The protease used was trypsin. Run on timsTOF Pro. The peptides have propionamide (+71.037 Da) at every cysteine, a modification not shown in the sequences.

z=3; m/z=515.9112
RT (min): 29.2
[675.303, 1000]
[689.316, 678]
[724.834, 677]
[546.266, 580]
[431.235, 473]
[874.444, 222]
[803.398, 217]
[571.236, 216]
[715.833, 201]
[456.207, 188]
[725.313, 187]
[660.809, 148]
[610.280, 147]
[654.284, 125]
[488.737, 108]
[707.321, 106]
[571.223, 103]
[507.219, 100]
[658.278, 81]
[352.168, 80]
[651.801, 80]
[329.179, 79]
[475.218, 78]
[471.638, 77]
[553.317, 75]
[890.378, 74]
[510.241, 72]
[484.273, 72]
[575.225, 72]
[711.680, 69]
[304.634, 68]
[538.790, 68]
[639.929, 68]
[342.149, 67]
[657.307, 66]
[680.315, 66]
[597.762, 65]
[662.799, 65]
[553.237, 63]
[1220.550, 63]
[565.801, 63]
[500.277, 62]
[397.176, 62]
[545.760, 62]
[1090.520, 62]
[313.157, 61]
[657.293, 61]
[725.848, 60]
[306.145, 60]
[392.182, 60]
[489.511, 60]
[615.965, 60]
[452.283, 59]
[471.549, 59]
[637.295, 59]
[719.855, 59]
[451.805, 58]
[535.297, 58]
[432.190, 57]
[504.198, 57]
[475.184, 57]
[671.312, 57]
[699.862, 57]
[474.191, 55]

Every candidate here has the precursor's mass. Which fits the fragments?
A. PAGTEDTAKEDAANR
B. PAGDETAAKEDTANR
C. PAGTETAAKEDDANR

A: PAGTEDTAKEDAANR. Matching the b and y ions to the spectrum gives 13 for A, 4 for B and 8 for C.

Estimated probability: 0.99
Peak assignments: 431.235 [y4], 456.207 [b5], 510.241 [parent-NH3^3+], 545.760 [y10^2+], 546.266 [y5], 571.236 [b6], 610.280 [y11^2+], 651.801 [y12-H2O^2+], 654.284 [b7-H2O], 657.293 [y6-H2O], 658.278 [y6-NH3], 660.809 [y12^2+], 675.303 [y6], 680.315 [y13-H2O^2+], 689.316 [y13^2+], 715.833 [y14-H2O^2+], 724.834 [y14^2+], 725.313 [b8-H2O], 803.398 [y7], 874.444 [y8], 1090.520 [y10]